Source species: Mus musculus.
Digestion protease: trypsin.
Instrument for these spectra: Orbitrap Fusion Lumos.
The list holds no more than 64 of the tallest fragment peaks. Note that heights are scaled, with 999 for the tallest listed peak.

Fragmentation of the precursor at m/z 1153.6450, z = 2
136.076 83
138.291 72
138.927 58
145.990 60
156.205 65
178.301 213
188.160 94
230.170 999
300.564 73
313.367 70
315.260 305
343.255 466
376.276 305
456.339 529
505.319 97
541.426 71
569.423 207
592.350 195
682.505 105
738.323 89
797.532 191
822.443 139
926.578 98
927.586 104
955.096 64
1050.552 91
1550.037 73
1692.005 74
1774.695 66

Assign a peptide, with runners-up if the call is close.
(+229.16)-ILLLDEATSALDTESEK(+229.16) - 0.99

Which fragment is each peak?
* 230.17 = cleaved tag
* 456.34 = b2
* 343.26 = b1
* 315.26 = a1
* 376.28 = y1
* 569.42 = b3
* 592.35 = y3
* 797.53 = b5
* 822.44 = y5
* 682.51 = b4
* 927.59 = b6 M+1
* 926.58 = b6
* 505.32 = y2
* 1050.55 = y7
* 541.43 = a3

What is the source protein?
Bile salt export pump (Abcb11, Q9QY30), residues 1239 to 1255; it is shared, with other genes numbering 2.

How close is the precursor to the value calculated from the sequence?
m/z (calc) = 1153.6408; error = +3.7 ppm.

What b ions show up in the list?
b1, b2, b3, b4, b5 and b6.